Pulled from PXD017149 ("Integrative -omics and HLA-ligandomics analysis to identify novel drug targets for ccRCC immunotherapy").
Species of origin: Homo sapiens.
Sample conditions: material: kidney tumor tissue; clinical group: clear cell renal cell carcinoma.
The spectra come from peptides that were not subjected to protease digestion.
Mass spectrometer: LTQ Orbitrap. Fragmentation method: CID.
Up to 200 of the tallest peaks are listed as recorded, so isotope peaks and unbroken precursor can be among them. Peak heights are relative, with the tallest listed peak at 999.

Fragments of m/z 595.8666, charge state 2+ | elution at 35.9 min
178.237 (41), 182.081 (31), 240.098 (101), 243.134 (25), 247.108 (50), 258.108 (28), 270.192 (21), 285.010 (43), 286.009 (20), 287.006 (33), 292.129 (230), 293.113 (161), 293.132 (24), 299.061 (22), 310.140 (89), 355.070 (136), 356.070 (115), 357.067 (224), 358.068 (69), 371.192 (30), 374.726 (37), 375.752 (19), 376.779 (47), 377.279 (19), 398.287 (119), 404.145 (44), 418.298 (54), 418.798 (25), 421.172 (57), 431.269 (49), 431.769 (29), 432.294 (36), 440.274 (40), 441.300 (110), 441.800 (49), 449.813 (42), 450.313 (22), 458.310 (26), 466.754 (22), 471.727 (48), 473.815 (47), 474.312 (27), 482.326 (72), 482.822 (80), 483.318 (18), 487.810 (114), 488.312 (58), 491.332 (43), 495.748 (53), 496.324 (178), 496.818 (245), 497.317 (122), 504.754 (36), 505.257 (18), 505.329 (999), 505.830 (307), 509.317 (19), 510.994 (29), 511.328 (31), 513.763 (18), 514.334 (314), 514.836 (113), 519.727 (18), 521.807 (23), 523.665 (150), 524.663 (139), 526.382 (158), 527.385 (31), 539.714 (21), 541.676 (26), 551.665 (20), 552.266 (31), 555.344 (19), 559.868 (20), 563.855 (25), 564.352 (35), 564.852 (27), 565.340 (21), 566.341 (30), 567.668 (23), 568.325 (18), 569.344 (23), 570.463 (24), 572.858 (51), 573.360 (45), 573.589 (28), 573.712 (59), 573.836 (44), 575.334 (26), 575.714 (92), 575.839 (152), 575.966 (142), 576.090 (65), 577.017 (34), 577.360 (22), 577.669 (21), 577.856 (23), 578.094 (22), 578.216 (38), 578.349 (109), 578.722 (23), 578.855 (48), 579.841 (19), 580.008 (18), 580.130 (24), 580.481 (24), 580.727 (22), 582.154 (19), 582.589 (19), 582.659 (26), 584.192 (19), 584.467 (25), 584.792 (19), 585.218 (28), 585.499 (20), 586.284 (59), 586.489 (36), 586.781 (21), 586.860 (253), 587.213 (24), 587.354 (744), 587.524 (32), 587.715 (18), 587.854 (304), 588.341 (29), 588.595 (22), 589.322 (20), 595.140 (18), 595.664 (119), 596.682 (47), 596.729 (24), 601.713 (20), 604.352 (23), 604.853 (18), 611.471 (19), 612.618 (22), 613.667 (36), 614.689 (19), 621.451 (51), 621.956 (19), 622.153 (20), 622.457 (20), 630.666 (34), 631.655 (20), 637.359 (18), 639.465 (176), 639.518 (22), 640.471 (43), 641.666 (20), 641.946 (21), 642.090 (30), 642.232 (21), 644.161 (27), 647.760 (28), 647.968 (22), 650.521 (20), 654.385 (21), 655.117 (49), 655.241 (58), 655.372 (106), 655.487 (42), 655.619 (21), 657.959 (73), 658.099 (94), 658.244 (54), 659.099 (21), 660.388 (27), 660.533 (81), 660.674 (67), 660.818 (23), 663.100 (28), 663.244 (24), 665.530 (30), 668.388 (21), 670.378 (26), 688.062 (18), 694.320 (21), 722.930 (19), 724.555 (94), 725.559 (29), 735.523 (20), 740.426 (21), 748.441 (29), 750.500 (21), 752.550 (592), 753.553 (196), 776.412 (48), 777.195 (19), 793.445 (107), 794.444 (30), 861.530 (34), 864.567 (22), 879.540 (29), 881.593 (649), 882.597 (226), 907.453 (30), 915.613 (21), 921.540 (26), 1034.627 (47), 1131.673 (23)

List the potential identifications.
* RLKKLIEQY	0.99

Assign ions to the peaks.
182.08	y1 +Y
310.14	y2 +Q
552.27	y4 +IE
793.45	y6 +KL
921.54	y7 +K
1034.63	y8 +L
270.19	b2 +RL
398.29	b3 +K
526.38	b4 +K
639.47	b5 +L
752.55	b6 +I
376.78	b6(2+)
881.59	b7 +E
441.30	b7(2+)
505.33	b8(2+) +Q
292.13	y2-18
293.11	y2-17
421.17	y3-18
776.41	y6-17
621.45	b5-18
735.52	b6-17
864.57	b7-17
432.29	b7-18(2+)
496.32	b8-18(2+)
496.82	b8-17(2+)
611.47	a5
724.56	a6
586.86	precursor-18(2+)
587.35	precursor-17(2+)
240.10	int. EQ-18
243.13	int. IE
258.11	int. EQ
371.19	int. IEQ
293.13	y2-18 isotope
377.28	b6(2+) isotope
441.80	b7(2+) isotope
497.32	b8-17(2+) isotope
505.83	b8(2+) isotope
527.39	b4 isotope
587.85	precursor-17(2+) isotope
622.46	b5-18 isotope
640.47	b5 isotope
725.56	a6 isotope
753.55	b6 isotope
794.44	y6 isotope
882.60	b7 isotope

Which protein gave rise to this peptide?
Alpha-taxilin (TXLNA, P40222), residues 308 to 316.

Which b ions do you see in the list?
b2, b3, b4, b5, b6, b7 and b8.

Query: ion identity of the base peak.
Ion: b8(2+). m/z: 505.329. Corresponds to the first 8 residues (RLKKLIEQ), charge 2+.

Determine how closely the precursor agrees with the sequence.
Error +0.3 ppm vs. calculated m/z 595.8664.